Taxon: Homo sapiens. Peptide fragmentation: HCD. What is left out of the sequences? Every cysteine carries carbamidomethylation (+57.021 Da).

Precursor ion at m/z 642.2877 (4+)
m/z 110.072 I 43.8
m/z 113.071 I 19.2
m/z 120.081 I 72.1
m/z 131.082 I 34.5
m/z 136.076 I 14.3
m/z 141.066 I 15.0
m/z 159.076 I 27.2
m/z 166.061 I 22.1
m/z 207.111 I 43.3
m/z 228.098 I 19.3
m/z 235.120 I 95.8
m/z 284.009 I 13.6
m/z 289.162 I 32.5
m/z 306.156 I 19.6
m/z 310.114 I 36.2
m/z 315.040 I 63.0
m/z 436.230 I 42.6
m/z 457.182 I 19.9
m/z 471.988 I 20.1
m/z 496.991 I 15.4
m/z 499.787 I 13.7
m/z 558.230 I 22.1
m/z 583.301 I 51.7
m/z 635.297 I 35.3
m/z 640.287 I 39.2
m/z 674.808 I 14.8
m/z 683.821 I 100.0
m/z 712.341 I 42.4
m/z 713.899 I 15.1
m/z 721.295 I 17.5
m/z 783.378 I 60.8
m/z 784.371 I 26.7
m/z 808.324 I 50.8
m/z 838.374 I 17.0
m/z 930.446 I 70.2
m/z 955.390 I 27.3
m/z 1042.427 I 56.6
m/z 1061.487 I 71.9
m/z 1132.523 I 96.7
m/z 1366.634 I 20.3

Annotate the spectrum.
* 289.162 = y3
* 436.230 = y4
* 583.301 = y5
* 712.341 = y6
* 783.378 = y7
* 930.446 = y8
* 1061.487 = y9
* 1132.523 = y10
* 635.297 = y11++
* 1366.634 = y12
* 683.821 = y12++
* 838.374 = y15++
* 159.076 = b2
* 141.066 = b2-H2O
* 228.098 = b3-H2O
* 131.082 = a2
* 235.120 = internal PH
* 306.156 = internal PHA
* 310.114 = internal HGD
* 457.182 = internal FHGD
* 110.072 = immonium H
* 120.081 = immonium F
* 136.076 = immonium Y

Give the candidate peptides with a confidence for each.
GTSFSYTFHGDPHAMFAEFFGGR
ID confidence: firm, 99%

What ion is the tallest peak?
m/z 683.821 is assigned as y12++, that is, the last 12 residues (PHAMFAEFFGGR), charge 2+.

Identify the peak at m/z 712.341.
m/z 712.341 is assigned as y6, that is, the last 6 residues (EFFGGR), charge 1+.

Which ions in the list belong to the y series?
y3, y4, y5, y6, y7, y8, y9, y10, y11, y12 and y15.